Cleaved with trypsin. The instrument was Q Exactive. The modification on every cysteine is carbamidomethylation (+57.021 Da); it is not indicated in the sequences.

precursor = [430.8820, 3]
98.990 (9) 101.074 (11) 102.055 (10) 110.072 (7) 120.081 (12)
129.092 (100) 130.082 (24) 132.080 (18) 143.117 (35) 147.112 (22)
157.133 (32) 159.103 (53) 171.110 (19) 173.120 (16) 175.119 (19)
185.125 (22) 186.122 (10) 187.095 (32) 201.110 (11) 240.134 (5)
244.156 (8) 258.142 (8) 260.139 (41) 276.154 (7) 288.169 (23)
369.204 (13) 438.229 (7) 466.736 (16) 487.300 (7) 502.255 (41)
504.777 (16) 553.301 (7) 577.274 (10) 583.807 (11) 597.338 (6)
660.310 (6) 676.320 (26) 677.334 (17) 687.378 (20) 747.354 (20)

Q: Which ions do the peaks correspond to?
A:
- 147.112: y1 +K
- 276.154: y2 +E
- 747.354: y6
- 438.229: y7^2 +K
- 466.736: y8^2 +G
- 502.255: y9^2 +A
- 258.142: y2-18
- 260.139: a2
- 102.055: E immonium

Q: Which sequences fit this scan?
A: TWAGKEENVEK (prob. 0.99)